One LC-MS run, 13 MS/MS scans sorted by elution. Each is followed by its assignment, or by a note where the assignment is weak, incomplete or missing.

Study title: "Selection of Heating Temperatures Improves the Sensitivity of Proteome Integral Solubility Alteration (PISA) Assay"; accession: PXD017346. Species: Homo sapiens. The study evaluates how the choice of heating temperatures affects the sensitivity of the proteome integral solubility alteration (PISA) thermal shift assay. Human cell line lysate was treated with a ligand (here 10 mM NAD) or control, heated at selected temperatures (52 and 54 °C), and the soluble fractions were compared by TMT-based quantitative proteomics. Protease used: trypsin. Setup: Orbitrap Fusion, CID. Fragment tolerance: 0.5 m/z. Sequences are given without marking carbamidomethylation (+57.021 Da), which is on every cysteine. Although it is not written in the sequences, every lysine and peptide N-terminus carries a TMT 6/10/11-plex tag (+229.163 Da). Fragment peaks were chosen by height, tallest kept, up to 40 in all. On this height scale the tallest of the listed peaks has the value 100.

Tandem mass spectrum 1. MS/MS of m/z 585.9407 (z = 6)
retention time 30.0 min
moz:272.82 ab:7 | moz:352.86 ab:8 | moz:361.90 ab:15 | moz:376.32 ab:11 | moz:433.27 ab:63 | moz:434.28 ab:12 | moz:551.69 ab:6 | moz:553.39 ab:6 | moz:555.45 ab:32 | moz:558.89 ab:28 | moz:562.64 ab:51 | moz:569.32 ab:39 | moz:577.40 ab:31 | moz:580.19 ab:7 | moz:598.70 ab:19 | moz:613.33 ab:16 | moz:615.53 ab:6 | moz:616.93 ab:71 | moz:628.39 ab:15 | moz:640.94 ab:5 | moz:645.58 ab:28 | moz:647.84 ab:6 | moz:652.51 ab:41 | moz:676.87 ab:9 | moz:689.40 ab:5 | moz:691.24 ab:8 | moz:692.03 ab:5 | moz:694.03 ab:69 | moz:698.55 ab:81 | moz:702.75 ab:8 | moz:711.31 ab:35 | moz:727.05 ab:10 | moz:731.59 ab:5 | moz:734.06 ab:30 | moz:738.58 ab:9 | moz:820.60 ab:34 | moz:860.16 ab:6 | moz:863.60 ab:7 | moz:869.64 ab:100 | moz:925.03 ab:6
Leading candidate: VMWNTAVHSEFMHDHADYGFPSCEGK [90%]
Elemental formula: C150[13C]8H226N38[15N]2O45S3; Monoisotopic mass: 3509.5997 Da; Matched intensity: 18%; Residues the ladder does not order: V1-M12, H13-S22
Identified fragments: [(361.90, "y4^2"), (376.32, "y1"), (433.27, "y2"), (434.28, "y2 M+1"), (562.64, "y3"), (628.39, "b3-H2O or b9^2"), (925.03, "y14^2")]

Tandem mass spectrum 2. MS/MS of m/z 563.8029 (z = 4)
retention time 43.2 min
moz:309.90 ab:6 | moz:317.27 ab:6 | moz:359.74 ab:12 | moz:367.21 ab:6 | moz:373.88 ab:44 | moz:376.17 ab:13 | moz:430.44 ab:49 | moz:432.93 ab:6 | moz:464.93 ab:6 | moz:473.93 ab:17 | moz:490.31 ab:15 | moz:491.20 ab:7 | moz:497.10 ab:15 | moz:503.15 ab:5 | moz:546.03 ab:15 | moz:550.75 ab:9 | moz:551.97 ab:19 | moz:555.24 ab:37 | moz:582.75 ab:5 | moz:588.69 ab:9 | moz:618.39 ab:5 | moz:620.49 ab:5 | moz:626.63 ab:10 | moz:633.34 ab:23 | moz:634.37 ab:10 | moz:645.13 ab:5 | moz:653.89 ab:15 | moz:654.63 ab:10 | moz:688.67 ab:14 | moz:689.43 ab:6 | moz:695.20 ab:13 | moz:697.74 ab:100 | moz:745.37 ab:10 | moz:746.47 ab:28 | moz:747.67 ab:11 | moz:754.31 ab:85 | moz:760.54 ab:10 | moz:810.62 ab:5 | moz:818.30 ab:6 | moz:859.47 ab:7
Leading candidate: FQQILSWQQMDQNK [99%]
Elemental formula: C95[13C]8H160N24[15N]2O28S; Monoisotopic mass: 2251.1825 Da; Matched intensity: 73%; Residues the ladder does not order: F1-Q3, W7-Q9
Identified fragments: [(309.90, "y3^2"), (367.21, "y4^2"), (373.88, "b4^2"), (376.17, "y1"), (430.44, "b5^2"), (432.93, "y5^2"), (473.93, "b6^2"), (490.31, "y2"), (491.20, "y2 M+1"), (551.97, "y7-H2O^2"), (618.39, "y3"), (633.34, "b3"), (634.37, "b3 M+1"), (653.89, "y8^2"), (695.20, "b9^2"), (697.74, "y9^2"), (746.47, "b4"), (747.67, "b4 M+1"), (754.31, "y10^2"), (760.54, "b10^2"), (810.62, "y11^2"), (859.47, "b5")]

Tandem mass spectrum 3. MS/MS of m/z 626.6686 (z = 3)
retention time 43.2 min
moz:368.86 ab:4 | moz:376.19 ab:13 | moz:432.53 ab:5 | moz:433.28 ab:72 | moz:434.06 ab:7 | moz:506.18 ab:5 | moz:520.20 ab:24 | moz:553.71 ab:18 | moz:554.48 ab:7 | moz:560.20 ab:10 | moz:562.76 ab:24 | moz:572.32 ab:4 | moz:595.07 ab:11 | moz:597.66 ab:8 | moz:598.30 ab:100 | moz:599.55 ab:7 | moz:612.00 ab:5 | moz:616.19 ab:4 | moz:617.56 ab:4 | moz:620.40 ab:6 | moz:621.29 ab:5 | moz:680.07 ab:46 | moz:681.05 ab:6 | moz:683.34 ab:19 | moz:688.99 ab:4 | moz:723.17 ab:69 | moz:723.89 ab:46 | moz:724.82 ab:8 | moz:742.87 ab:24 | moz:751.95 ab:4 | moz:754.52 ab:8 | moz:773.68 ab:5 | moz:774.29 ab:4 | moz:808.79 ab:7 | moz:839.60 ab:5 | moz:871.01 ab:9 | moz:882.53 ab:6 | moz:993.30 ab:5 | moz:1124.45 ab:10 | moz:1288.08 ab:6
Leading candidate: LFECMTLAYSGK [99%]
Elemental formula: C79[13C]8H138N16[15N]2O23S2; Monoisotopic mass: 1876.9833 Da; Matched intensity: 69%; Residues the ladder does not order: L1-T6
Identified fragments: [(376.19, "y1"), (433.28, "y2"), (506.18, "b6^2"), (520.20, "y3"), (553.71, "b7-H2O^2"), (562.76, "b7^2"), (598.30, "b8^2"), (680.07, "b9^2"), (683.34, "y4"), (723.17, "b10^2"), (742.87, "b11-H2O^2"), (751.95, "b11^2"), (754.52, "y5"), (1124.45, "b7")]

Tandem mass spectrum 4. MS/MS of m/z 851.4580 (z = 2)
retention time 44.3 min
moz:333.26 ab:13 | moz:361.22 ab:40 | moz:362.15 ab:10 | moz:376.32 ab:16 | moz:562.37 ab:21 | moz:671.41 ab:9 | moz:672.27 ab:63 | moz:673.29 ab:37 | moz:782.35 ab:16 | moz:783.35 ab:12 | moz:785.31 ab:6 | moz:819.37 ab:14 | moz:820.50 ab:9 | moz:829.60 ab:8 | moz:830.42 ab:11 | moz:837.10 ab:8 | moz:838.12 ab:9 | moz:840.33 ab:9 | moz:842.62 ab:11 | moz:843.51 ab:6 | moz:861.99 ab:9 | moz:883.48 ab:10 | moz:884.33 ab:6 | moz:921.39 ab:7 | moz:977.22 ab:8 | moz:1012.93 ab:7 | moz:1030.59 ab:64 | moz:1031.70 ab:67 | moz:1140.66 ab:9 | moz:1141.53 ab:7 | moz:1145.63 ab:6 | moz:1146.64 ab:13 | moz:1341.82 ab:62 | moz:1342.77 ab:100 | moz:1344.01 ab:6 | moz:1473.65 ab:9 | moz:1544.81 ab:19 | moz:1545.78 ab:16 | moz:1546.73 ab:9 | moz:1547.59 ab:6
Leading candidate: MPVDFTGYWK [99%]
Elemental formula: C76[13C]8H122N14[15N]2O19S; Monoisotopic mass: 1700.9002 Da; Matched intensity: 50%; Residues the ladder does not order: P2-V3, G7-Y8
Identified fragments: [(333.26, "a1"), (361.22, "b1"), (362.15, "b1 M+1"), (376.32, "y1"), (562.37, "y2"), (671.41, "y9^2"), (672.27, "b4"), (782.35, "y4"), (819.37, "b5"), (820.50, "b5 M+1"), (842.62, "precursor-H2O^2"), (883.48, "y5"), (884.33, "y5 M+1"), (1030.59, "y6"), (1140.66, "b8"), (1141.53, "b8 M+1"), (1145.63, "y7"), (1341.82, "y9")]

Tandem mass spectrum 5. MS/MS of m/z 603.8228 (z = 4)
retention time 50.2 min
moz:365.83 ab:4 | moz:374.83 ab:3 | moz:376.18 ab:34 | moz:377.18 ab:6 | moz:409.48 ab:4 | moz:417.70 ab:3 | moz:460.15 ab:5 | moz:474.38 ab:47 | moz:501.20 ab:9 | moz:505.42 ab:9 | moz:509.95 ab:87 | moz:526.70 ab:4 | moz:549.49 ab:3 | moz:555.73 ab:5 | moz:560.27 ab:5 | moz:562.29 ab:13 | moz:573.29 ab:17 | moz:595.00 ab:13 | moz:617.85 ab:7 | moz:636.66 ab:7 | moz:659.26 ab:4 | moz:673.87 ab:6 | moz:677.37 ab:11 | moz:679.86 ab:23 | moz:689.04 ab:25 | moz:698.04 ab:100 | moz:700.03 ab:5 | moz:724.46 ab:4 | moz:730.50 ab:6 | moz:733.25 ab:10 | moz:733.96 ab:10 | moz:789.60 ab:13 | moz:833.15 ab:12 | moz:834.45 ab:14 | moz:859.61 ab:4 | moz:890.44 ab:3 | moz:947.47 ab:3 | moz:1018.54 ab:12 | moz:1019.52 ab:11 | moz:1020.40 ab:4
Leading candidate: EIFTNLAPFSEVSADGEK [90%]
Elemental formula: C103[13C]8H172N22[15N]2O35; Monoisotopic mass: 2411.2626 Da; Matched intensity: 73%; Residues the ladder does not order: E1-N5, P8-V12
Identified fragments: [(374.83, "y5^2"), (376.18, "y1"), (377.18, "y1 M+1"), (474.38, "b6^2"), (505.42, "y2"), (509.95, "b7^2"), (562.29, "y3"), (659.26, "y4-H2O"), (677.37, "y4"), (689.04, "y11-H2O^2"), (698.04, "y11^2"), (724.46, "y12-H2O^2"), (733.25, "y12^2"), (789.60, "b12^2"), (833.15, "b13^2"), (834.45, "b5"), (859.61, "b14-H2O^2"), (947.47, "b6"), (1018.54, "b7")]

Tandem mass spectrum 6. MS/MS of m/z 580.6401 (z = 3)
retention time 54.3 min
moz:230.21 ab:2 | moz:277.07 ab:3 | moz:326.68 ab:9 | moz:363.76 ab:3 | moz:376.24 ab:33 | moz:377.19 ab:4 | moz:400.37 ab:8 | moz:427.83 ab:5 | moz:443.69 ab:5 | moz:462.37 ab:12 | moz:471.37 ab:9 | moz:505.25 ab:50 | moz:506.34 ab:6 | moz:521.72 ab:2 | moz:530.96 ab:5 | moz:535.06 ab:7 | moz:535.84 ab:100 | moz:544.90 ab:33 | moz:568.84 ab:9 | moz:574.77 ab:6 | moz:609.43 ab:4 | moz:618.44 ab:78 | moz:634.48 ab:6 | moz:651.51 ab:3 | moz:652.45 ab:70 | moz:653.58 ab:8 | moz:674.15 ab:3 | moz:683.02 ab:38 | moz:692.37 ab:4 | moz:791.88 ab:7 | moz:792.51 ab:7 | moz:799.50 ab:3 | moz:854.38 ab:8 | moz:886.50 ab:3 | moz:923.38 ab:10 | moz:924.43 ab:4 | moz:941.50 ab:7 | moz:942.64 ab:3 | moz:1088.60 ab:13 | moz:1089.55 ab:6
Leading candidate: SDFFQSFFEK [99%]
Elemental formula: C78[13C]8H120N14[15N]2O22; Monoisotopic mass: 1738.8972 Da; Matched intensity: 90%; Residues the ladder does not order: S1-Q5
Identified fragments: [(326.68, "y3^2"), (376.24, "y1"), (377.19, "y1 M+1"), (400.37, "y4^2"), (427.83, "b5^2"), (443.69, "y5^2"), (462.37, "b6-H2O^2"), (471.37, "b6^2"), (505.25, "y2"), (506.34, "y2 M+1"), (535.84, "b7-H2O^2"), (544.90, "b7^2"), (574.77, "precursor-H2O^3"), (609.43, "b8-H2O^2"), (618.44, "b8^2"), (634.48, "y3-H2O"), (652.45, "y3"), (653.58, "y3 M+1"), (683.02, "b9^2"), (799.50, "y4"), (854.38, "b5"), (886.50, "y5"), (923.38, "b6-H2O"), (941.50, "b6"), (942.64, "b6 M+1"), (1088.60, "b7"), (1089.55, "b7 M+1")]

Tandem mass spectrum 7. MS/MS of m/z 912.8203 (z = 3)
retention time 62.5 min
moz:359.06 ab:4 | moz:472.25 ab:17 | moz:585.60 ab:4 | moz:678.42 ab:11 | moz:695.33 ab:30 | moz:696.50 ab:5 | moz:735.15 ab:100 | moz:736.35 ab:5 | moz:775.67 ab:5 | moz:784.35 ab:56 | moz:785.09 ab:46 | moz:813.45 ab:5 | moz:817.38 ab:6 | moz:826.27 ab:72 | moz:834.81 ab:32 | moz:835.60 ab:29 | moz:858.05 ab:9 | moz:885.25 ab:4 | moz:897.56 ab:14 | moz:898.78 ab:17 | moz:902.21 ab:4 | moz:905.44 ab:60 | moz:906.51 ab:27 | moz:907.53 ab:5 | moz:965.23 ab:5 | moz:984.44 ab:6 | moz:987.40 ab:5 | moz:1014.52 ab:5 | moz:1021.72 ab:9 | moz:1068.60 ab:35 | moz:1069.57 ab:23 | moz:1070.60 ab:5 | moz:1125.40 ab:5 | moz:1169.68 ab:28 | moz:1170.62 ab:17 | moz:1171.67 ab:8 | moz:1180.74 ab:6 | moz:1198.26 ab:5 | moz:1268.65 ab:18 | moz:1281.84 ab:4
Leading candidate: ELPSQLSGEGQLVTYPLPFEFR [99%]
Elemental formula: C124[13C]4H195N28[15N]O37; Monoisotopic mass: 2735.4373 Da; Matched intensity: 67%; Residues the ladder does not order: P3-L6, G8-Q11, P18-F21
Identified fragments: [(359.06, "b1"), (472.25, "b2"), (678.42, "b11^2"), (695.33, "y5"), (696.50, "y5 M+1"), (735.15, "b12^2"), (826.27, "b14-H2O^2"), (834.81, "b14^2"), (897.56, "b6"), (905.44, "y7"), (906.51, "y7 M+1"), (965.23, "b16^2"), (984.44, "b7"), (1021.72, "b17^2"), (1068.60, "y8"), (1069.57, "y8 M+1"), (1169.68, "y9"), (1180.74, "y21-H2O^2"), (1268.65, "y10"), (1281.84, "b21^2")]

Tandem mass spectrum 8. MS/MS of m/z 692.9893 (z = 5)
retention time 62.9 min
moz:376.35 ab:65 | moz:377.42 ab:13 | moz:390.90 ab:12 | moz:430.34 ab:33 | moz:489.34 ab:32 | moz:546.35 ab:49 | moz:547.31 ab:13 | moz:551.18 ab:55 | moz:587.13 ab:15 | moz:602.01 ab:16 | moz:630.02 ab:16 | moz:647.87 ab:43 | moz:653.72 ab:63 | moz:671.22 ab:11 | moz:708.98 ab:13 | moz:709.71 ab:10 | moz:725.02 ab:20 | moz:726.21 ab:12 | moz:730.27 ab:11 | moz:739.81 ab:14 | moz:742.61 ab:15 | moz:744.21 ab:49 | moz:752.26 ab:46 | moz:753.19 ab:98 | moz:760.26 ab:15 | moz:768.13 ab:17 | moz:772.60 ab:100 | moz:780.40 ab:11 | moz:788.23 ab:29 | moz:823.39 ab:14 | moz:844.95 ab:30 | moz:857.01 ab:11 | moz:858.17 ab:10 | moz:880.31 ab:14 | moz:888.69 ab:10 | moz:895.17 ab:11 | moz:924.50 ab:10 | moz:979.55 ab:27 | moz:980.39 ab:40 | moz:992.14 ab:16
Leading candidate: GGPFTAVQITNTTGLAQAPGLASQGISFGIK [60%] or anything else [40%]
Identified fragments: [(376.35, "y1"), (377.42, "y1 M+1"), (390.90, "y5^2"), (489.34, "y2"), (546.35, "y3"), (547.31, "y3 M+1"), (760.26, "b6"), (780.40, "y5"), (788.23, "y14^2 or b14^2"), (844.95, "b15^2"), (880.31, "b16^2"), (979.55, "b18^2")]

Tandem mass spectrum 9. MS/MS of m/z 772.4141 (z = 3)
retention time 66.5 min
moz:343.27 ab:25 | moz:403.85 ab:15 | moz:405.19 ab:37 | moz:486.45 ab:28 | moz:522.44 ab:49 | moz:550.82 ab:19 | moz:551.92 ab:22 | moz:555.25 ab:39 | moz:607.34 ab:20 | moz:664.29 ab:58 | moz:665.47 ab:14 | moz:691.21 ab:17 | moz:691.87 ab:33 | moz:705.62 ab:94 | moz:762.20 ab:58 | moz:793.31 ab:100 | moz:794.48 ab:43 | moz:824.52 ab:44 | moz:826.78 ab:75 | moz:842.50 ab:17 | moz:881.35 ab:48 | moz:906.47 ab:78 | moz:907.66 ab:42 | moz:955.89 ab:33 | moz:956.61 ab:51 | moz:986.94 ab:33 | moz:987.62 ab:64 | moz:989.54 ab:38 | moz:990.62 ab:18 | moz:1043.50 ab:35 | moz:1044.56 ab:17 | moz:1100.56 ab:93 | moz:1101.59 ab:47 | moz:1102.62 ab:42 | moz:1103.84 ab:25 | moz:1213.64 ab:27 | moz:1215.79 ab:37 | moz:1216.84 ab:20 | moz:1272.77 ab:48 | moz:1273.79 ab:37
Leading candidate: IPDISSFLLGHIEGSDMVR [99%]
Elemental formula: C100[13C]4H168N25[15N]O31S; Monoisotopic mass: 2314.2194 Da; Matched intensity: 83%; Residues the ladder does not order: P2-D3, G14-D16, M17-R19
Identified fragments: [(343.27, "b1"), (405.19, "y3"), (522.44, "y9^2"), (550.82, "y10^2"), (551.92, "b8^2"), (555.25, "b3"), (607.34, "y5 or y11^2"), (664.29, "y6"), (665.47, "y6 M+1"), (705.62, "b11^2"), (762.20, "b12^2"), (793.31, "y7"), (794.48, "y7 M+1"), (824.52, "y15^2"), (826.78, "b13^2"), (842.50, "b6"), (881.35, "y16^2"), (906.47, "y8"), (907.66, "y8 M+1"), (955.89, "b16^2"), (986.94, "y18^2"), (989.54, "b7"), (990.62, "b7 M+1"), (1043.50, "y9"), (1044.56, "y9 M+1"), (1100.56, "y10"), (1101.59, "y10 M+1"), (1213.64, "y11"), (1215.79, "b9"), (1216.84, "b9 M+1"), (1272.77, "b10"), (1273.79, "b10 M+1")]

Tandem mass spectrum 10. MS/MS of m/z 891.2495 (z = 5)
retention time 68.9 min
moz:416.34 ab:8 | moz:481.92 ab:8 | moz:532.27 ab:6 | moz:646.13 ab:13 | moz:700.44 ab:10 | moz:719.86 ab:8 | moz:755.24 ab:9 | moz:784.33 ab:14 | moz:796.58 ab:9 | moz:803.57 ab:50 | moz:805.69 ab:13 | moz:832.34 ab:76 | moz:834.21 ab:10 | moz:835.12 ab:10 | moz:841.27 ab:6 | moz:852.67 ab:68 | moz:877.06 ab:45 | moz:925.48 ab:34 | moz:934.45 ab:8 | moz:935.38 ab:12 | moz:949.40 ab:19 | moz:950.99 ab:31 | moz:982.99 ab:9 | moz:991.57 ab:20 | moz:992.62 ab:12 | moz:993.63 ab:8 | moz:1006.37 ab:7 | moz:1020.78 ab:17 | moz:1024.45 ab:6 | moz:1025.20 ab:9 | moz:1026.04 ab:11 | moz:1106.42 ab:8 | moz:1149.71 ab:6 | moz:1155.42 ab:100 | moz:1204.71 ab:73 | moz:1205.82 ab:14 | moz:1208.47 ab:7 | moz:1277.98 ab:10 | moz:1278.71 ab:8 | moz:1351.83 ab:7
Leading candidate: ATIANMCPEYGATAAFFPVDEVSITYLVQTGRDEEK [90%]
Elemental formula: C192[13C]8H309N45[15N]2O63S2; Monoisotopic mass: 4451.2071 Da; Matched intensity: 34%; Residues the ladder does not order: A1-N5, P8-Y10, G11-F16, F17-P18, D20-V22, S23-T25, Y26-L27, V28-Q29, G31-K36
Identified fragments: [(416.34, "b6^2"), (481.92, "y6^2"), (532.27, "y7^2"), (646.13, "y9^2"), (700.44, "b5"), (784.33, "y11^2"), (803.57, "y19^3 or a6"), (934.45, "y14^2"), (991.57, "b7"), (992.62, "b7 M+1"), (1025.20, "y26^3"), (1106.42, "y17^2"), (1155.42, "y18^2"), (1277.98, "y20^2")]

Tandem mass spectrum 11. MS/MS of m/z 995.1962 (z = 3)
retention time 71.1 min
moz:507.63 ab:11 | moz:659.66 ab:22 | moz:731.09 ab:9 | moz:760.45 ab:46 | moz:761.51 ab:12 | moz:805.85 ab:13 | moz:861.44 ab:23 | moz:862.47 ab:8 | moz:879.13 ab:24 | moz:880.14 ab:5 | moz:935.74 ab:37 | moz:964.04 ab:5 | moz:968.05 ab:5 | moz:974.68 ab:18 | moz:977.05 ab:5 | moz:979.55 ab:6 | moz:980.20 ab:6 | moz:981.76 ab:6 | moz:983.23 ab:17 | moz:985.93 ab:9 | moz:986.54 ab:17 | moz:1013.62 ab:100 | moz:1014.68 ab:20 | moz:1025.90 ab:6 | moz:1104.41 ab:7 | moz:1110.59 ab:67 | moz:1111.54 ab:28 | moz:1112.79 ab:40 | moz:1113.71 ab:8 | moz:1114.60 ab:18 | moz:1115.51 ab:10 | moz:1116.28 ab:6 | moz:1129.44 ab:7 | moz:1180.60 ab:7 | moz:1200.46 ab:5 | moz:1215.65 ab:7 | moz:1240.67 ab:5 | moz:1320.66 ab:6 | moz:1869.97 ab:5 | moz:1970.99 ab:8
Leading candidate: M(ox)LYDDAGVPISAMFITPGVTPWK [85%] or anything else [15%]
Elemental formula: C133[13C]8H217N27[15N]2O37S2; Monoisotopic mass: 2982.5641 Da; Matched intensity: 70%; Residues the ladder does not order: M1-V8, P9-I10, S11-M13, P17-V19, T20-K23
Identified fragments: [(507.63, "y7^2"), (731.09, "b12-H2O^2"), (760.45, "y4"), (761.51, "y4 M+1"), (805.85, "b13^2"), (879.13, "b14^2"), (935.74, "b15^2"), (977.05, "b16-H2O^2"), (985.93, "b16^2"), (1013.62, "y7"), (1014.68, "y7 M+1"), (1110.59, "b8"), (1111.54, "b8 M+1"), (1112.79, "b19^2"), (1114.60, "y8"), (1115.51, "y8 M+1"), (1320.66, "b10"), (1869.97, "b15"), (1970.99, "b16")]

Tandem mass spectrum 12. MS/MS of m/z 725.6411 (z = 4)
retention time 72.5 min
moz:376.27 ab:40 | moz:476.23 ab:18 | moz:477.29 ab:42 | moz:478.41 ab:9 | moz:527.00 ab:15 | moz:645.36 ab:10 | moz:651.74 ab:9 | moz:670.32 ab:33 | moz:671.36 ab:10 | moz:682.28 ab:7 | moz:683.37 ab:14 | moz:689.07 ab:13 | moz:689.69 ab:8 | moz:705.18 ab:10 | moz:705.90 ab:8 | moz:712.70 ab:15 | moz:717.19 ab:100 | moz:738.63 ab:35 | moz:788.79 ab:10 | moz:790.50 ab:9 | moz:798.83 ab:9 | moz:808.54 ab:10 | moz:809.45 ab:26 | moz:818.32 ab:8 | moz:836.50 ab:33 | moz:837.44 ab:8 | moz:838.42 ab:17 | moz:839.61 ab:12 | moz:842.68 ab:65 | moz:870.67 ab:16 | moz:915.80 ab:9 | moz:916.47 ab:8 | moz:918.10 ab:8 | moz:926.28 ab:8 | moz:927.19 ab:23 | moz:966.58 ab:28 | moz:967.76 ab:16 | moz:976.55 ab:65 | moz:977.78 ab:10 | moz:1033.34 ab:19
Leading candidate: VEVLPALTDNYMYLVIDDETK [90%]
Elemental formula: C126[13C]8H213N25[15N]2O41S; Monoisotopic mass: 2898.5342 Da; Matched intensity: 27%; Residues the ladder does not order: V1-L4, P5-A6, L7-M12, Y13-L14, V15-I16, D17-E19
Identified fragments: [(376.27, "y1"), (477.29, "y2"), (478.41, "y2 M+1"), (670.32, "b4"), (671.36, "b4 M+1"), (788.79, "b12^2"), (818.32, "y5-H2O"), (836.50, "y5"), (837.44, "y5 M+1"), (838.42, "b6"), (926.28, "b14^2")]

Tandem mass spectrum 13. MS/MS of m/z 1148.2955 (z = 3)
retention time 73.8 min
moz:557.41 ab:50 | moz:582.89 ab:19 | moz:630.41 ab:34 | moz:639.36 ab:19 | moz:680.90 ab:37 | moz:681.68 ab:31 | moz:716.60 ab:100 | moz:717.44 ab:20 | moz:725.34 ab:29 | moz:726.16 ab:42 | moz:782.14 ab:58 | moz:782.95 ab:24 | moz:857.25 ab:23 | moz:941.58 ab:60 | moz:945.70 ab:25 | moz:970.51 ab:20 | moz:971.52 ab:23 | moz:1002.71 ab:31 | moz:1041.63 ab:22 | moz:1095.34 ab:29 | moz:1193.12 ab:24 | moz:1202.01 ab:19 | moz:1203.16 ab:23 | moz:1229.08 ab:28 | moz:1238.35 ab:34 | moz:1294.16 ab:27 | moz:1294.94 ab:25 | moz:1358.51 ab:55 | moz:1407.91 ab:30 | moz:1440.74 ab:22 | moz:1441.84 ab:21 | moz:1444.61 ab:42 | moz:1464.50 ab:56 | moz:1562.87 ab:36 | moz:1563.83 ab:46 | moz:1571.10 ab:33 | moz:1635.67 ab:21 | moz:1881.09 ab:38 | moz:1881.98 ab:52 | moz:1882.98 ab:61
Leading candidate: VLDLHDNQLTALPDDLGQLTALQVLNVER [90%]
Elemental formula: C148[13C]4H253N40[15N]O49; Monoisotopic mass: 3441.8670 Da; Matched intensity: 39%; Residues the ladder does not order: V1-D3, L4-Q8, T10-A11, P13-D15, G17-T20, Q23-V24, L25-R29
Identified fragments: [(557.41, "b3"), (582.89, "b8^2"), (630.41, "y5"), (639.36, "b9^2"), (725.34, "b11^2"), (782.14, "b12^2"), (857.25, "y7"), (945.70, "b15^2"), (970.51, "y8"), (1041.63, "y9"), (1193.12, "b20-NH3^2 or b20-H2O^2"), (1202.01, "b20^2"), (1294.16, "b22^2"), (1440.74, "y13"), (1441.84, "y13 M+1"), (1562.87, "b12"), (1881.09, "y17"), (1881.98, "y17 M+1")]